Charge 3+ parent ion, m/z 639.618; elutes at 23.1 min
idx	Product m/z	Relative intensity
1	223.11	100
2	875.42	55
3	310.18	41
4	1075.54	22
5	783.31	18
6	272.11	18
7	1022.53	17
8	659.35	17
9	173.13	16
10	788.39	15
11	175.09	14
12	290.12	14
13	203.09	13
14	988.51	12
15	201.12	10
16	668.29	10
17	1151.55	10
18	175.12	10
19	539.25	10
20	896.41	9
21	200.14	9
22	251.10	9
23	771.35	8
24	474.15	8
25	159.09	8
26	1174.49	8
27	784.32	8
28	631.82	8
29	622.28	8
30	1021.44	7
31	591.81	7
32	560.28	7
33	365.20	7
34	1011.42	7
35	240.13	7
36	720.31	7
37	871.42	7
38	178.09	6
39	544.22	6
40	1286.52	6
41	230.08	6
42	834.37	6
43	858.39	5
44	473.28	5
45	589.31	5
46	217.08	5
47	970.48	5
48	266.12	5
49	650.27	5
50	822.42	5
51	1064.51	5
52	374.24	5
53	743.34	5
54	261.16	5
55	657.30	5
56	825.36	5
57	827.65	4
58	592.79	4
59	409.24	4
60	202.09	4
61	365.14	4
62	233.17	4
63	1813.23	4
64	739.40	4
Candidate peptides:
* SYNIHQYDIDENDYK	confident
Modifications: none; Elemental formula: C84H117N21O31; Theoretical neutral mass: 1915.8224 Da; Matched intensity: 38%; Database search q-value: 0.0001; Residues whose order the peaks leave open: S1-Y2, H5-Q6, N12-D13, Y14-K15
Assigned peaks: a2 (223.11), b2 (251.10), y2 (310.18), b3 (365.14), internal NIH (365.20), internal DEND (474.15), y4 (539.25), internal HQYD (544.22), y5-H2O (650.27), y5 (668.29), y11++ (720.31), b6 (743.34), y6 (783.31), y13-NH3++ (825.36), y7 (896.41), y8 (1011.42), b8 (1021.44), y9 (1174.49)
Probable co-eluting peptide: MASISEADNAIR, charge 2, m/z 639.31; its peaks: y1 (175.12), b2 (203.09), b3 (290.12), y4 (473.28), y6 (659.35), y7 (788.39), y8 (875.42), y9 (988.51), y10 (1075.54)

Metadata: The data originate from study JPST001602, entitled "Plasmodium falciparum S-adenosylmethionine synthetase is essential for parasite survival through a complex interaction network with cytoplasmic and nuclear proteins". Sample conditions: organism: Plasmodium falciparum; strain: NF54; extract: streptavidin pull-down of biotinylated proteins; method: nanoLC-MS/MS Orbitrap Exploris 480 DDA positive mode. Digested with trypsin. Acquired with HCD fragmentation.